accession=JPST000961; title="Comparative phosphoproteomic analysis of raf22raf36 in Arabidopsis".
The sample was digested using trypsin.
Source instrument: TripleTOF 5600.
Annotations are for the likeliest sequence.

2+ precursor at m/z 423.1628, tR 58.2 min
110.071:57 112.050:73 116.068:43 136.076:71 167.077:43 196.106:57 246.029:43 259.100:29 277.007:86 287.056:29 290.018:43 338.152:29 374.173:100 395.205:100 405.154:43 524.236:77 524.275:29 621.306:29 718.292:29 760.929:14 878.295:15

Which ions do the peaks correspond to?
136.076,Imm-Y
374.173,p-H3PO4(2+)
395.205,y3
524.236,y4
621.306,y5

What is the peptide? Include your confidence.
GS(+79.97)PEYGR
Conf.: 0.98
Other candidates: none in contention

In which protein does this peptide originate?
Serine/arginine-rich splicing factor RS40 (RS40, P92965), residues 240 to 246 (not unique: other genes encoding it, 4).